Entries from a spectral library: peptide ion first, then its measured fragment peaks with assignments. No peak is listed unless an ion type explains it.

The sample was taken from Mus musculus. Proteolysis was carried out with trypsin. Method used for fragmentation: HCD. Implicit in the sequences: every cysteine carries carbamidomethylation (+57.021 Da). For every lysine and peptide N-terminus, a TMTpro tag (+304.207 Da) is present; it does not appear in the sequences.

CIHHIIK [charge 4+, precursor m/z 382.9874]
223.155[55] internal IH-CO
251.150[45] internal IH
275.125[37] internal HH
305.214[176] cleaved tag
358.198[90] b(3)^2+
426.727[335] b(4)^2+
451.320[999] y(1)
465.246[114] b(1)
483.270[34] b(5)^2+
550.335[33] a(2)
564.404[119] y(2)
578.330[127] b(2)
677.489[33] y(3)
687.393[113] a(3)
715.388[669] b(3)
ID confidence: firm, 98%

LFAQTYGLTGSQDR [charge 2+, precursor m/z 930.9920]
136.076[140] immonium Y
175.119[763] y(1)
305.214[429] cleaved tag
390.303[392] a(1)
418.298[860] b(1)
562.258[176] y(5)
565.367[496] b(2)
636.404[310] b(3)
663.307[102] y(6)
764.463[298] b(4)
833.412[220] y(8)
865.510[203] b(5)
922.478[105] precursor-NH3^2+
996.475[202] y(9)
1085.594[166] b(7)
1097.519[405] y(10)
1198.673[151] b(8)
1225.581[271] y(11)
1296.619[535] y(12)
1299.727[133] b(9)
1443.685[999] y(13)
1686.872[247] b(13)
ID confidence: firm, 99%

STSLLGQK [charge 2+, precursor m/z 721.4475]
305.214[333] cleaved tag
364.251[59] a(1)
392.247[326] b(1)
451.320[658] y(1)
493.294[163] b(2)
562.315[73] b(3)-H2O
579.378[199] y(2)
580.326[345] b(3)
636.400[999] y(3)
665.416[149] a(4)
675.400[80] b(4)-H2O
693.411[650] b(4)
712.441[405] precursor-H2O^2+
712.932[252] precursor-NH3^2+
749.486[756] y(4)
778.498[77] a(5)
806.494[918] b(5)
862.565[184] y(5)
863.515[309] b(6)
949.599[221] y(6)
963.578[84] a(7)
991.573[449] b(7)
1050.651[262] y(7)
ID confidence: firm, 99%

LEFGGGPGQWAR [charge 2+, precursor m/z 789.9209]
158.092[64] y(1)-NH3
159.092[221] immonium W
175.119[492] y(1)
229.129[90] y(2)-NH3
246.156[74] y(2)
283.140[173] internal PGQ
305.214[185] cleaved tag
390.304[186] a(1)
415.209[134] y(3)-NH3
418.299[554] b(1)
432.236[103] y(3)
519.348[67] a(2)
547.342[508] b(2)
666.416[68] a(3)
694.411[229] b(3)
697.342[89] y(6)-NH3
714.368[164] y(6)
751.433[151] b(4)
754.361[71] y(7)-NH3
771.389[153] y(7)
780.916[260] precursor-H2O^2+
808.454[182] b(5)
811.384[51] y(8)-NH3
828.410[181] y(8)
865.475[527] b(6)
868.408[52] y(9)-NH3
885.432[503] y(9)
1019.550[102] b(8)
1032.500[942] y(10)
1143.531[73] y(11)-H2O
1147.608[363] b(9)
1161.543[999] y(11)
1333.688[90] b(10)
ID confidence: firm, 99%